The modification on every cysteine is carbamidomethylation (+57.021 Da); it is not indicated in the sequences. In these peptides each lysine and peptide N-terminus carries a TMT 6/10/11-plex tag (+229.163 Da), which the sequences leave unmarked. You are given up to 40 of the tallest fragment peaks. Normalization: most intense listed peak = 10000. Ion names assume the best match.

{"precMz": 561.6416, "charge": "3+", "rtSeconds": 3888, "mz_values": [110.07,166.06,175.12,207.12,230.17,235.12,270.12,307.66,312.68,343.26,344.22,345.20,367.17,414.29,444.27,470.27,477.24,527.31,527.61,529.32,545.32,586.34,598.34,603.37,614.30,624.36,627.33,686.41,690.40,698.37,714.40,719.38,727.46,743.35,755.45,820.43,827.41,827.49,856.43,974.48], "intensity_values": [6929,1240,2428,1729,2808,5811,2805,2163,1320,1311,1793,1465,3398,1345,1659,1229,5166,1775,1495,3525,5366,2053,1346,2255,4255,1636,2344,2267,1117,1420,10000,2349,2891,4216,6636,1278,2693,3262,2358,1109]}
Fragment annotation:
| m/z | ion |
|---|---|
| 110.07 | immonium H |
| 175.12 | y1 |
| 230.17 | cleaved tag |
| 307.66 | y6++ |
| 343.26 | b1 |
| 414.29 | b2 |
| 477.24 | y5 |
| 529.32 | b3 |
| 586.34 | b4 |
| 614.30 | y6 |
| 686.41 | a5 |
| 714.40 | b5 |
| 719.38 | b12++ |
| 743.35 | y7 |
| 827.49 | b6 |
| 856.43 | y8 |
Ranking:
- IADGQIIEHGSSAR, high
PTMs: only the fixed ones
Bond coverage: 11 of 13
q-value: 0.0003
Protein match: ABC transporter related (Dhaf_3794, B8FRQ0)
Species: Desulfitobacterium hafniense
Observed mass: 1681.903 Da
Peptide ends: one end was not made by the enzyme

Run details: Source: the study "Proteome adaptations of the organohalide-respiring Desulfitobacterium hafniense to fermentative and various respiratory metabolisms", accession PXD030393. Sample source (organism): Desulfitobacterium hafniense DCB-2. Sample details: strain: DCB-2; material: cells; extract: OFF-Gel peptide fraction; fraction: 05. Proteolytic enzyme: trypsin. Run on Orbitrap Fusion Lumos, fragmented with HCD.